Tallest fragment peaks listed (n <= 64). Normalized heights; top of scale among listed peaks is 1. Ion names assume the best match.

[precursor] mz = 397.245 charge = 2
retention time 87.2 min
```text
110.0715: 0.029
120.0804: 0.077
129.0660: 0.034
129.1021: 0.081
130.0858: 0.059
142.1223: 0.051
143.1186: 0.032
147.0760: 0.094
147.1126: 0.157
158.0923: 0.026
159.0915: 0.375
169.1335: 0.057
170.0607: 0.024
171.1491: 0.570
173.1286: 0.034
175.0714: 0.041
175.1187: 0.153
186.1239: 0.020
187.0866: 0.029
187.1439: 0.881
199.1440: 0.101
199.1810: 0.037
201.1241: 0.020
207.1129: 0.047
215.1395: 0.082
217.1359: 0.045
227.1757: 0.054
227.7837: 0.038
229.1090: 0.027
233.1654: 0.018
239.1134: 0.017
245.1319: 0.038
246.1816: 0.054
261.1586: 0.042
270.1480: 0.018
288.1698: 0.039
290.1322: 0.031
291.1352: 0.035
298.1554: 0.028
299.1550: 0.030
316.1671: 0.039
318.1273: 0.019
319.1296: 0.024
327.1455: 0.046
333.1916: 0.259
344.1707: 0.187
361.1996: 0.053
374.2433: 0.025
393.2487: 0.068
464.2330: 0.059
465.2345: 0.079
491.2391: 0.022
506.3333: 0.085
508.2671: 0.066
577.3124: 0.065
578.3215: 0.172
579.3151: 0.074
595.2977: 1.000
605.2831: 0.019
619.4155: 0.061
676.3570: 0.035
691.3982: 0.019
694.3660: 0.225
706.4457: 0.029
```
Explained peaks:
147.1126 → y1
246.1816 → y2
393.2487 → y3
506.3333 → y4
619.4155 → y5
706.4457 → y6
175.0714 → b2
129.1021 → y1-H2O
130.0858 → y1-NH3
270.1480 → b3-H2O
147.0760 → a2
120.0804 → Imm-F
Interpretation: SSLLFVK
Reliability: probable
Runners-up: nothing close
Elemental formula: C38H64N8O10; Calculated mass: 792.4745 Da; Cleavages seen: 6 of 6; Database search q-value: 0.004; Species: Mus musculus; Observed mass: 792.475 Da; Order not fixed by the main ion series: none

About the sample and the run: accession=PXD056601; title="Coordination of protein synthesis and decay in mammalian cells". The specimen is from Mus musculus. Proteolysis was carried out with trypsin. Fragment spectra were generated by HCD and measured on Orbitrap Exploris 480.